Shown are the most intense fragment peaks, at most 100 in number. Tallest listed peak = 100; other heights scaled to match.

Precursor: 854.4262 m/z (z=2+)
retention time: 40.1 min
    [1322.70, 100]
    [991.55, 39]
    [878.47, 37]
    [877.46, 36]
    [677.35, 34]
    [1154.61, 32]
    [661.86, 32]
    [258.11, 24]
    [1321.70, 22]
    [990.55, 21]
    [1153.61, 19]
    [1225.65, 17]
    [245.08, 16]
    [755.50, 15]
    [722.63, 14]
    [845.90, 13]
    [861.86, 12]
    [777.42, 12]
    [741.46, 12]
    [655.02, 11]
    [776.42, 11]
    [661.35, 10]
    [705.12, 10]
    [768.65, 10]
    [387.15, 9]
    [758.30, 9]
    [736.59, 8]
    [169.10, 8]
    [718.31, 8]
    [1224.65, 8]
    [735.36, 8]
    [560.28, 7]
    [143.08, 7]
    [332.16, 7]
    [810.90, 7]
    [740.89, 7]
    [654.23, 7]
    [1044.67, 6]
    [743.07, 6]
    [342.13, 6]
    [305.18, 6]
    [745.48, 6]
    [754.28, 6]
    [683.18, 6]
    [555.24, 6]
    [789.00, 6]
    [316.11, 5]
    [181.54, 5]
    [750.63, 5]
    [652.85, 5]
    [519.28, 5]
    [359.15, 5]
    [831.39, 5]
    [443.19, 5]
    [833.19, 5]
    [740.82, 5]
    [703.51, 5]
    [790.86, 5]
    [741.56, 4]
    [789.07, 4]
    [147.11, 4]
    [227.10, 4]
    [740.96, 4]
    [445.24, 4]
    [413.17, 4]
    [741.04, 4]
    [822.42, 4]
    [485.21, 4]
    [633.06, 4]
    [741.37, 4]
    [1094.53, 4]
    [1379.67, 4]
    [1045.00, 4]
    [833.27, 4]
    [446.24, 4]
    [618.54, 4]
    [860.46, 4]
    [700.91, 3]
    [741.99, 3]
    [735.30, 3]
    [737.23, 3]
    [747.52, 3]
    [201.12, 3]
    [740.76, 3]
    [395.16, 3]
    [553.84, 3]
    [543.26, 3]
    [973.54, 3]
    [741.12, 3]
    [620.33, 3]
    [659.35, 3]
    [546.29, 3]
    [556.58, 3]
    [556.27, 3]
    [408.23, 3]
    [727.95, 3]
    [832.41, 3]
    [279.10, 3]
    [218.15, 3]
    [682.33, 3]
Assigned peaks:
m/z 143.08: b2
m/z 147.11: y1
m/z 201.12: y2-NH3
m/z 218.15: y2
m/z 258.11: b3
m/z 305.18: y3
m/z 316.11: internal ADE
m/z 332.16: internal PAY
m/z 342.13: internal DEP
m/z 359.15: a4
m/z 387.15: b4
m/z 413.17: internal ADEP
m/z 445.24: internal PAYL
m/z 519.28: y5
m/z 546.29: internal PAYLT
m/z 555.24: b6
m/z 620.33: y6
m/z 661.35: y13^2+
m/z 677.35: y7
m/z 718.31: b7
m/z 776.42: y8
m/z 831.39: b8
m/z 877.46: y9
m/z 878.47: y9 isotope
m/z 990.55: y10
m/z 1153.61: y11
m/z 1224.65: y12
m/z 1321.70: y13
Plausible peptides: {"AADEPAYLTVGTDVSAK": 0.99}
PTMs: none | Protein match: AT-rich interactive domain-containing protein 4A (ARID4A, P29374) | Order not shown by the fragments: D13-V14

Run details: The sample was taken from Homo sapiens. The sample: strain: JVM2; material: nuclear protein extract; genotype: BioID2 only (control); treatment: doxycycline 0.1 ug/mL and biotin 50 uM; time: 24 h; extract: streptavidin pull-down of biotinylated proteins. Peptides were produced with trypsin as the protease. Fragmentation: HCD; instrument: Orbitrap Fusion Lumos.